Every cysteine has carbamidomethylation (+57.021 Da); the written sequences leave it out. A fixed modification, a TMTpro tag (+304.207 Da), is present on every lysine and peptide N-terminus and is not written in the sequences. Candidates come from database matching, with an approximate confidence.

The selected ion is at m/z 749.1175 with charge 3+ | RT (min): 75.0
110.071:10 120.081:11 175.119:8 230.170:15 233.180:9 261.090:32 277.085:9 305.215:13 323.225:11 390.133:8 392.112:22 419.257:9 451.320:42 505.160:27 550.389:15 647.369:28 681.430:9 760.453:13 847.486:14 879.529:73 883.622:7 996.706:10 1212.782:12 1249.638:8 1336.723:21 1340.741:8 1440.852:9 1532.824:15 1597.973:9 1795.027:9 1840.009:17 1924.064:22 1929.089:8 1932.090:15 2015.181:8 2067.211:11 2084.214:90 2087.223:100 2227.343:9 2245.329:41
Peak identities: [(305.215, "intact tag"), (419.257, "b1+"), (451.320, "y1+"), (647.369, "b3+"), (760.453, "b4+"), (847.486, "b5+"), (883.622, "y2+"), (996.706, "y3+"), (1212.782, "y5+"), (1249.638, "b8+"), (1795.027, "b10+"), (2245.329, "prec+")]
Sequence: NLDLSWSELKK
Confidence: secure
Not ruled out: -
Chemical formula: C84[13C]21H172N18[15N]6O28; Explained intensity: 26%; Protein: Nucleoporin 160 (Nup160, D3ZBL6); Location: 452-462; Protein's organism: Rattus norvegicus; Precursor neutral mass: 2244.331 Da

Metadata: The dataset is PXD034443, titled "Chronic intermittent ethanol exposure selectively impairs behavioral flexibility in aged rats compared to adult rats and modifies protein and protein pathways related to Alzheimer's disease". Sample source (organism): Rattus norvegicus. Experimental condition: material: hippocampus; time: aged (70 weeks old at start); tmt mix: ethanol gavage and water gavage rats; fraction: 13. Protease used: trypsin. Instrument | Q Exactive HF.